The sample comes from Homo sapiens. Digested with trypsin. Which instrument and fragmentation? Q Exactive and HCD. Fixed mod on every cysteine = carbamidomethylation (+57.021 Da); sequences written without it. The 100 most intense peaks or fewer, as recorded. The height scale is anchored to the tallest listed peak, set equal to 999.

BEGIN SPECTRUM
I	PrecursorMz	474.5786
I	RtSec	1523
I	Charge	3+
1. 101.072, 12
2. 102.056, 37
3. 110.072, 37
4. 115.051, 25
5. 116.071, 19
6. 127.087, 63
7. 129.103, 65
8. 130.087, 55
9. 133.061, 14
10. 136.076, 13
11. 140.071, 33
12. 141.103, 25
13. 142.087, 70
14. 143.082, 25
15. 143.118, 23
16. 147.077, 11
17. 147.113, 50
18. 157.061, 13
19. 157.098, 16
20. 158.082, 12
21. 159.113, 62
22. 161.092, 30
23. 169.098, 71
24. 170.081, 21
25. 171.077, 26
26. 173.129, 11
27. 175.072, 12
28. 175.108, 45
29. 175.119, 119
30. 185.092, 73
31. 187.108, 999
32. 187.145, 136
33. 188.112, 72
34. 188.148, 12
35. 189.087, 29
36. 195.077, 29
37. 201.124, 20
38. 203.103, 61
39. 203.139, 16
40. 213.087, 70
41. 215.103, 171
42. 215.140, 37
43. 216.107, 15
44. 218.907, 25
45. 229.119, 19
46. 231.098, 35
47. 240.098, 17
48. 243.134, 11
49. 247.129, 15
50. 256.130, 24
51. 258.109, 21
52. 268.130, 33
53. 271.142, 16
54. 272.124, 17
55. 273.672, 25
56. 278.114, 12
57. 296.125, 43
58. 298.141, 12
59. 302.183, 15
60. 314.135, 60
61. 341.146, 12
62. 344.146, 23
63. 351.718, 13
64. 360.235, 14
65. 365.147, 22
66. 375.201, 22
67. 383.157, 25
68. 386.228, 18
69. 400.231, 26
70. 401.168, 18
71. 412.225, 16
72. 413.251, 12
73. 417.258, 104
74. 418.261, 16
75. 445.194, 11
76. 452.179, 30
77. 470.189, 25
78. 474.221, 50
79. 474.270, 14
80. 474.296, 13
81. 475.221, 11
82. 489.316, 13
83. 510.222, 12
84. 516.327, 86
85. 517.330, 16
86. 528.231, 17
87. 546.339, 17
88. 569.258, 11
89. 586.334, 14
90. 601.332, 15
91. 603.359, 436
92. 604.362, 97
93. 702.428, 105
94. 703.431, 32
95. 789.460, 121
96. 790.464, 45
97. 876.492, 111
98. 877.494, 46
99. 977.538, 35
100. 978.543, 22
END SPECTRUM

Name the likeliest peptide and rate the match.
* DVETTSSVSVK[GG]R, confident, 99%

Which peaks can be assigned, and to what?
175.119 (y1) | 417.258 (y2) | 516.327 (y3) | 603.359 (y4) | 302.183 (y4^2) | 702.428 (y5) | 351.718 (y5^2) | 789.460 (y6) | 876.492 (y7) | 977.538 (y8) | 215.103 (b2) | 344.146 (b3) | 445.194 (b4) | 400.231 (y2-NH3) | 586.334 (y4-NH3) | 386.228 (y6-H2O^2) | 528.231 (b5-H2O) | 187.108 (a2) | 147.077 (int. SS-CO) | 157.061 (int. SS-H2O) | 161.092 (int. TS-CO) | 171.077 (int. TS-H2O) | 175.072 (int. SS) | 175.108 (int. TT-CO) | 185.092 (int. TT-H2O) | 189.087 (int. TS) | 201.124 (int. VE-CO) | 203.103 (int. TT) | 213.087 (int. ET-H2O) | 229.119 (int. VE) | 231.098 (int. ET) | 102.056 (Imm-E) | 188.112 (a2 M+1) | 216.107 (b2 M+1) | 418.261 (y2 M+1) | 517.330 (y3 M+1) | 604.362 (y4 M+1) | 703.431 (y5 M+1) | 790.464 (y6 M+1) | 877.494 (y7 M+1) | 978.543 (y8 M+1)